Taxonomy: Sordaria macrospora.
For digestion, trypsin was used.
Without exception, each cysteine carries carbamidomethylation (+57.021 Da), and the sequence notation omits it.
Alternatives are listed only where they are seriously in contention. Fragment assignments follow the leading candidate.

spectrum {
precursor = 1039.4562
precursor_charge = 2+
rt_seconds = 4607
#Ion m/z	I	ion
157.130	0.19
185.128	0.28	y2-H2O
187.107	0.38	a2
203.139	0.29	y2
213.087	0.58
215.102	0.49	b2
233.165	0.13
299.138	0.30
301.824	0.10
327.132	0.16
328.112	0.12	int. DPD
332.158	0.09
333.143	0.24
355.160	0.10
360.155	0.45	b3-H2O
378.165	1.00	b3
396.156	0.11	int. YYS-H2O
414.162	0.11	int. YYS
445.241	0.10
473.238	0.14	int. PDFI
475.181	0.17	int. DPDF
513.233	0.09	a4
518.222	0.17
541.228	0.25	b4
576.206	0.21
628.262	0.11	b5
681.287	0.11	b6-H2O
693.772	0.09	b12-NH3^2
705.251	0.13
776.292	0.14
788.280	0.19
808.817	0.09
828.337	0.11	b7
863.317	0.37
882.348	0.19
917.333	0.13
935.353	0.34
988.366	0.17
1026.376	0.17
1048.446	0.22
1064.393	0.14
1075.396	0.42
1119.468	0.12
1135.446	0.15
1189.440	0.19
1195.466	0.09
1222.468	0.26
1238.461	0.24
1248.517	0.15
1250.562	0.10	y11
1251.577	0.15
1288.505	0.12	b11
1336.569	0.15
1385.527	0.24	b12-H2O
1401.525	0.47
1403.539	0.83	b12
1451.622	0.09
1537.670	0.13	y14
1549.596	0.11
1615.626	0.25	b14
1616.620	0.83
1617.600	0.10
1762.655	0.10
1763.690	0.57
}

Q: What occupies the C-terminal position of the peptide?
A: L/I (leucine or isoleucine).

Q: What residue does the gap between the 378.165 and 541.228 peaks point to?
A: Subtraction gives 163.063, which matches the residue mass of tyrosine (Y) (163.063).

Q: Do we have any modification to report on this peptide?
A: Negative.

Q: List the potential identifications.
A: DVYYSAEGCDKDPDFIAI (secure, 99%)

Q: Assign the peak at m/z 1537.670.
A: The peak at m/z 1537.670 is y14: the last 14 residues (SAEGCDKDPDFIAI), charge 1+.

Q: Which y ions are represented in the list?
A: y2, y11 and y14.

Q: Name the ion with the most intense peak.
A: Ion: b3. m/z: 378.165. Corresponds to the first 3 residues (DVY), charge 1+.

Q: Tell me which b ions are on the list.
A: b2, b3, b4, b5, b7, b11, b12 and b14.